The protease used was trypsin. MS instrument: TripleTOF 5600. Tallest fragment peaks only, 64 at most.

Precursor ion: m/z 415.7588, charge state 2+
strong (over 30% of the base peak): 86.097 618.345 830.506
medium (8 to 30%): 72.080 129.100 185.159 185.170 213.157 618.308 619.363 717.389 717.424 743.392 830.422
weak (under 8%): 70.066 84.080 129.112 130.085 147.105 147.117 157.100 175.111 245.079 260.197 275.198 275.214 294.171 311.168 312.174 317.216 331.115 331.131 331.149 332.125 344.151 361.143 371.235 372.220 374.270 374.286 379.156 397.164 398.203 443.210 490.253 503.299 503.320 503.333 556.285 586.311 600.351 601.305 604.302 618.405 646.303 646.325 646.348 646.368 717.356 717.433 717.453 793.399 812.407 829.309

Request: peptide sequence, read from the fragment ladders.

Precursor m/z 415.7588 at 2+ works out to 829.503 Da neutral mass.

y ladder as read from the C-terminus, with water plus a proton (19.018) as the base:
y1 147.117: +128.099 = K
y2 275.214: +128.097 = K
y3 374.270: +99.056 = V
y4 503.320: +129.050 = E
y5 618.345: +115.025 = D
y6 717.424: +99.079 = V
Remaining mass between the last y ion and MH+: 113.09 = L/I

b ladder as read from the N-terminus, with a proton (1.007) as the base:
b2 213.157: +212.150 = a gap that fits L/I + V (order open)
b(n) 556.285: +343.128 = an unresolved gap
Subtracting water and the last b ion from MH+: 256.21 = an unresolved gap

We match the spectrum to LVDEVKK, calculated mass 829.491 Da. The ladders do not distinguish L from I.

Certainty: almost certain
Explained peaks:
m/z 147.117: y1
m/z 275.214: y2
m/z 374.270: y3
m/z 503.320: y4
m/z 618.345: y5
m/z 717.424: y6
m/z 213.157: b2
m/z 556.285: b5
m/z 129.100: y1-H2O
m/z 130.085: y1-NH3
m/z 600.351: y5-H2O
m/z 601.305: y5-NH3
m/z 185.170: a2
m/z 830.506: prec
m/z 344.151: internal VDE
m/z 443.210: internal VDEV
m/z 72.080: immonium V
m/z 84.080: immonium K-NH3
m/z 86.097: immonium L/I